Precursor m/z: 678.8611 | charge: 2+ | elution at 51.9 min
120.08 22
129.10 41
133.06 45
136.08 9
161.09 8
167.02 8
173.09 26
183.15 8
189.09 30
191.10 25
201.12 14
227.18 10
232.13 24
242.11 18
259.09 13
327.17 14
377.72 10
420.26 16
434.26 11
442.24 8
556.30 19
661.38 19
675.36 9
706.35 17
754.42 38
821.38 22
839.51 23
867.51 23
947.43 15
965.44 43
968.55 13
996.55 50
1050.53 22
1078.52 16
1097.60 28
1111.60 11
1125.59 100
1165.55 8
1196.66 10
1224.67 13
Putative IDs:
* LLERGANIEEVN (confidence 50%)
* LIERGANLEEVN (confidence 50%)
The sequence fits with Ile and with Leu.
Fragment assignments for the leading candidate: 133.06 [y1] | 232.13 [y2] | 227.18 [b2] | 754.42 [b7] | 377.72 [b7 2+] | 867.51 [b8] | 434.26 [b8 2+] | 996.55 [b9] | 1125.59 [b10] | 1224.67 [b11] | 839.51 [a8] | 968.55 [a9] | 1097.60 [a10] | 1196.66 [a11]

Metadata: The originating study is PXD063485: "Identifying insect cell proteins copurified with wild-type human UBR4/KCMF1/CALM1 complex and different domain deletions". Organism: Trichoplusia ni. Protein cleavage by Asp-N. Recorded with HCD fragmentation (instrument: Orbitrap Exploris 480).